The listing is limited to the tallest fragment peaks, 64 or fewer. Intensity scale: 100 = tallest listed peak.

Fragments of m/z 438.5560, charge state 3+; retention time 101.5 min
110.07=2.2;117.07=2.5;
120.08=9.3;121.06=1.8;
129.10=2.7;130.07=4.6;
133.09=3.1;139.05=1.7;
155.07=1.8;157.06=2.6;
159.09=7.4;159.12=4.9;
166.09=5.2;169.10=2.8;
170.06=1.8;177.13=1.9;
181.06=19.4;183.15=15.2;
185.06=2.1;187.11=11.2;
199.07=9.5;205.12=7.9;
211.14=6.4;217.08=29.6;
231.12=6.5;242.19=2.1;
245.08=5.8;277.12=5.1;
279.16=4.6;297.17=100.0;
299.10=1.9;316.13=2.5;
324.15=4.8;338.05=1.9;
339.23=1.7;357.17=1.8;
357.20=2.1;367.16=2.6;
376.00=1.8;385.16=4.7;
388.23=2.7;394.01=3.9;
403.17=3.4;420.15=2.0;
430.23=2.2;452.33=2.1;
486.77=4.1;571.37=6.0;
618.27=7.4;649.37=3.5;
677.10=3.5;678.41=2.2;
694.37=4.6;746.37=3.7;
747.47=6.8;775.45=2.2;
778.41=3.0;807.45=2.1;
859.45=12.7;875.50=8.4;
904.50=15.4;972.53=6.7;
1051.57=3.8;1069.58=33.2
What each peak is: y8 = 1069.58, a2 = 217.08, y6 = 859.45, Imm-F = 120.08, y4 = 618.27, Imm-W = 159.09, y7 = 972.53, b2 = 245.08, y1 = 166.09, y2-H2O = 277.12, y7^2 = 486.77, y8-H2O = 1051.57, y5 = 746.37, Imm-H = 110.07, y6^2 = 430.23, internal PLLK = 452.33, y8^3 = 357.20
Best match: DEPLLKHWEF
ID confidence: 99%
Molecular formula: C63H88N14O17 | Precursor error: +0.7 ppm | Explained intensity: 31% | Bond coverage: 6 of 9 | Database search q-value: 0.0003 | From protein: HLA class II histocompatibility antigen, DR alpha chain (HLA-DRA, P01903) | Location: 196-205 | Protein's organism: Homo sapiens | Order not shown by the fragments: D1-E2, H7-E9

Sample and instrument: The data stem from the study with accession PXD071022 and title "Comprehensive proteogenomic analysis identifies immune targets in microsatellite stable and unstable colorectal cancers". The biological material was derived from Homo sapiens. Conditions of this sample: material: primary tumor tissue (rectum); clinical group: rectum adenocarcinoma; extract: HLA class I peptides (W6/32 immunoprecipitation). Which protease was used? None; the peptides were measured undigested. These spectra were measured on Orbitrap Ascend.